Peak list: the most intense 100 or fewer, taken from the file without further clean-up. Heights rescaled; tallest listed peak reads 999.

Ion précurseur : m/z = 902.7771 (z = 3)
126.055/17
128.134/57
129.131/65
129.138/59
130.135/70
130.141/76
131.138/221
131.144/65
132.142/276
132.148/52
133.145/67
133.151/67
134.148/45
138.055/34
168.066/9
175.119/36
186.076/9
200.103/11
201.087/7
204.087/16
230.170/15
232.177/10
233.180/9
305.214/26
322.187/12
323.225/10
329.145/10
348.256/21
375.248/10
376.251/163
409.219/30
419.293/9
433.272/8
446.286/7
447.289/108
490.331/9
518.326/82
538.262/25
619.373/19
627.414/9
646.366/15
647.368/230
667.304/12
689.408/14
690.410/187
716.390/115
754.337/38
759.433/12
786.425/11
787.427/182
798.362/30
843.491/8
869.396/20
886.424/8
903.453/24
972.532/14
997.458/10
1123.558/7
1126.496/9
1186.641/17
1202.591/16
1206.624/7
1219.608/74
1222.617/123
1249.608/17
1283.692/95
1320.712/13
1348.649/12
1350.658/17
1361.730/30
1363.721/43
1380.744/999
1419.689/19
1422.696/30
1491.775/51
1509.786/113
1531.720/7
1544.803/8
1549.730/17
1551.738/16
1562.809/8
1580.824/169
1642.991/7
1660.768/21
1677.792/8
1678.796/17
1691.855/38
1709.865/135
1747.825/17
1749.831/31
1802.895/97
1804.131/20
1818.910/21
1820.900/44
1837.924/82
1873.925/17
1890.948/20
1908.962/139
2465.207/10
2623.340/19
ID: [+304.2071]-AAAEC[+47.9847]AQEAEPPK[+304.2071]SEESFR
How sure: 0.90
Mods: a TMTpro tag on the N-terminus, trioxidation on C5 and a TMTpro tag on K13
Calculated monoisotopic mass: 2705.3100 Da
Cleavages seen: 18 of 18
From protein: Protein unc-13 homolog A (Unc13a, Q62768)
Observed mass: 2705.309 Da
Order taken from the database: none
Annotated peaks:
175.12 → y1
322.19 → y2
409.22 → y3
538.26 → y4
667.30 → y5
754.34 → y6
1186.64 → y7
1283.69 → y8
1380.74 → y9
1509.79 → y10
1580.82 → y11
1709.87 → y12
1837.92 → y13
1908.96 → y14
376.25 → b1
447.29 → b2
518.33 → b3
647.37 → b4
798.36 → b5
869.40 → b6
997.46 → b7
1126.50 → b8
1363.72 → y9-NH3
1491.78 → y10-H2O
1562.81 → y11-H2O
1691.86 → y12-H2O
1820.90 → y13-NH3
1890.95 → y14-H2O
348.26 → a1
419.29 → a2
490.33 → a3
619.37 → a4
200.10 → internal AQ
201.09 → internal AE
329.15 → internal AQE
627.41 → internal PPK[+304.2071]
843.49 → internal PPK[+304.2071]SE
972.53 → internal PPK[+304.2071]SEE
305.21 → tag ion
128.13 → reporter ion
129.13 → reporter ion
129.14 → reporter ion
130.14 → reporter ion
130.14 → reporter ion
131.14 → reporter ion
131.14 → reporter ion
132.14 → reporter ion
132.15 → reporter ion
133.15 → reporter ion
133.15 → reporter ion
134.15 → reporter ion

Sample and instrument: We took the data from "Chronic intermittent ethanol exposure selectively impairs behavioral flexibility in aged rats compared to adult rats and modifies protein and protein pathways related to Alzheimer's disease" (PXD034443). Organism of origin: Rattus norvegicus. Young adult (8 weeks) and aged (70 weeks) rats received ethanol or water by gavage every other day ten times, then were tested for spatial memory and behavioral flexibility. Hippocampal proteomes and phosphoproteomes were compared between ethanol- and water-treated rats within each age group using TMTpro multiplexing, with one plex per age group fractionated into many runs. Conditions of this sample: material: hippocampus; time: aged (70 weeks old at start); tmt mix: ethanol gavage and water gavage rats; fraction: 7. Proteins were subjected to digestion with trypsin. Measured on Q Exactive HF.